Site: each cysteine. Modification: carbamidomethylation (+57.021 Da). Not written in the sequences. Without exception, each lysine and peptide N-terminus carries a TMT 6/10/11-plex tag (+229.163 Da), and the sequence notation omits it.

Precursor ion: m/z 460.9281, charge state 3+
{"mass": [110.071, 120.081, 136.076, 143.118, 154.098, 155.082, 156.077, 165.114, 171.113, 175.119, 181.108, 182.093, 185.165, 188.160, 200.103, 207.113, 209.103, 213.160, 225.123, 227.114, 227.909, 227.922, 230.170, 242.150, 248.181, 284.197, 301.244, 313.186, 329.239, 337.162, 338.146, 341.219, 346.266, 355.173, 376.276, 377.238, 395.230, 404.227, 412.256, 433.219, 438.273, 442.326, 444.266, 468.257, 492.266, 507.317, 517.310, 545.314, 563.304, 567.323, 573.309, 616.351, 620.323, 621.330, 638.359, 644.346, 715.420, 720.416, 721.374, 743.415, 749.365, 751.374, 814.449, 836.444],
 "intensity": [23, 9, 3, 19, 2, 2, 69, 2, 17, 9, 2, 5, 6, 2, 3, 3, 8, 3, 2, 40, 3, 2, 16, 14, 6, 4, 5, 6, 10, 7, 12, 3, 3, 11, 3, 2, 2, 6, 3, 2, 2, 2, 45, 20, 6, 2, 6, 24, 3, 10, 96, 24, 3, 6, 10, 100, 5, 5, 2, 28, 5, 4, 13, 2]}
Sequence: VDEAVAVLQAH
Confidence: very strong
Monoisotopic mass: 1379.7612 Da; Matched intensity: 86%; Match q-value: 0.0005; Measured neutral mass: 1379.762 Da; Order taken from the database: none
Matched peaks: 110.071 is imm(H); 143.118 is internal AV-CO; 156.077 is y1; 171.113 is internal AV; 185.165 is internal VL-CO; 200.103 is internal QA; 209.103 is y2-H2O; 213.160 is internal VL; 227.114 is y2; 230.170 is cleaved tag; 242.150 is internal LQ; 284.197 is internal AVL; 301.244 is a1; 313.186 is internal LQA; 329.239 is b1; 337.162 is y3-H2O; 338.146 is y3-NH3; 341.219 is internal VLQ; 355.173 is y3; 412.256 is internal AVLQ; 444.266 is b2; 468.257 is y4; 545.314 is a3; 567.323 is y5; 573.309 is b3; 616.351 is a4; 621.330 is y6-NH3; 638.359 is y6; 644.346 is b4; 715.420 is a5; 743.415 is b5; 814.449 is b6

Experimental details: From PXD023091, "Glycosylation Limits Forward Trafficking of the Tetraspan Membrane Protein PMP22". The sample under study is from Homo sapiens. The sample: strain: HEK293; material: cell lysate; treatment: anti-myc co-immunoprecipitation (PMP22 bait); extract: anti-myc immunoprecipitate; method: TMT 6-plex, MudPIT LC-MS/MS. The sample was digested using trypsin. Ion dissociation was performed by HCD.